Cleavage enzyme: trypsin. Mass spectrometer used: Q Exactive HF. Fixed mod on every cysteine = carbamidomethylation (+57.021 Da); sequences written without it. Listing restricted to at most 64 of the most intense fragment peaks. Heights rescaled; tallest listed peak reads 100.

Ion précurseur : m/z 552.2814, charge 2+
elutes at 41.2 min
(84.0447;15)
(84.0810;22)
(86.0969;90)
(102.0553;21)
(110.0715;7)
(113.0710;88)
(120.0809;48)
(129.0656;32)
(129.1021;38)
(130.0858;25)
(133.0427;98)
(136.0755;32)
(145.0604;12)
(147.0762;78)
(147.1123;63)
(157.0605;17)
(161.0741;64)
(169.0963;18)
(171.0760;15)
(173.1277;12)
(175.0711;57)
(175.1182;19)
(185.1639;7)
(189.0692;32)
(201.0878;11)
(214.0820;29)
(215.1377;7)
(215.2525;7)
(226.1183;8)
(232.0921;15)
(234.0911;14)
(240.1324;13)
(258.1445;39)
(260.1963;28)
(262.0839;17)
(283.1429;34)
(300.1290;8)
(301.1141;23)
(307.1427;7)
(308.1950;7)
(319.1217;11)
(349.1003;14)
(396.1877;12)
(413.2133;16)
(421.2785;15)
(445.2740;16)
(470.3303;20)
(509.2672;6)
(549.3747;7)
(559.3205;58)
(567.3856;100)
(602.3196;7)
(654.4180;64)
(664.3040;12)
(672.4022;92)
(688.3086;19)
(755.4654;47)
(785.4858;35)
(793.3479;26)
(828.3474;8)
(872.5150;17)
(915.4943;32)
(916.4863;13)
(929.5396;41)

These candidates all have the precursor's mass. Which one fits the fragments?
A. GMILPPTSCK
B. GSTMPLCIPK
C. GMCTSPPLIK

Candidate C. In terms of matched b and y ions, the counts are 4 for A, 2 for B and 9 for C.

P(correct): 99%
Matched peaks: 147.1123 y1, 260.1963 y2, 470.3303 y4, 567.3856 y5, 654.4180 y6, 755.4654 y7, 915.4943 y8, 189.0692 b2, 349.1003 b3, 129.1021 y1-H2O, 130.0858 y1-NH3, 161.0741 a2, 308.1950 int PPL, 421.2785 int PPLI, 84.0810 immonium K-NH3, 86.0969 immonium L/I, 133.0427 immonium C(cam)